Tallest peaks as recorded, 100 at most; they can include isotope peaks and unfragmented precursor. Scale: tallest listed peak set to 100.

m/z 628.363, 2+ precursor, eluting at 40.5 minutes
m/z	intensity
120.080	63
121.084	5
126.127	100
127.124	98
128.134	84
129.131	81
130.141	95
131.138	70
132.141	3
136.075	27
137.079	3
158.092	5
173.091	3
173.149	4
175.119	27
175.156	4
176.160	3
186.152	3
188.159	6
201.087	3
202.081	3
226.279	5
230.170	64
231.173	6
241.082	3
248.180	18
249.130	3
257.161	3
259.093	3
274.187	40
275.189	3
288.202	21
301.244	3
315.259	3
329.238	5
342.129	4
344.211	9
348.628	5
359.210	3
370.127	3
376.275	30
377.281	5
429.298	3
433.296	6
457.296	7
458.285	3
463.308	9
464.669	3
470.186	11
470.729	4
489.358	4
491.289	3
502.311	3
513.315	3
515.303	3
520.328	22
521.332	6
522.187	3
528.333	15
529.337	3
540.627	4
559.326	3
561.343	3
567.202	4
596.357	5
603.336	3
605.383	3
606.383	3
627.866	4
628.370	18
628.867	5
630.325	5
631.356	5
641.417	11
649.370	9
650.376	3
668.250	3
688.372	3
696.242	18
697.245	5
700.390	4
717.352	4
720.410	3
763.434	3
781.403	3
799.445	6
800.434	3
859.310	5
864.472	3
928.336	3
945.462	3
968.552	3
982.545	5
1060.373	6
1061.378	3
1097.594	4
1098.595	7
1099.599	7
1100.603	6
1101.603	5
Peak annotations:
175.119: y1
274.187: y2
344.211: b1
457.296: b2
528.333: b3
641.417: b4
982.545: b7
158.092: y1-NH3
257.161: y2-NH3
429.298: a2
342.129: int PED
230.170: tag ion
126.127: tag reporter
127.124: tag reporter
128.134: tag reporter
129.131: tag reporter
130.141: tag reporter
131.138: tag reporter
132.141: tag reporter isotope
231.173: tag ion isotope
275.189: y2 isotope
529.337: b3 isotope
Possible identities:
  [TMT6plex]-NLALPEDVR, very high
Modifications: a TMT 6/10/11-plex tag on the N-terminus

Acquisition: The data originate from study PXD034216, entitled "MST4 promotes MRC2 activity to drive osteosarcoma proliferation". Organism of origin: Homo sapiens. Sample details: strain: SaOS-2; material: osteosarcoma cells; tmt mix: MST4 overexpression and empty vector control, three replicates each. Digestion enzyme: trypsin. The fragmentation method was HCD, and the measurements were made on Orbitrap Fusion.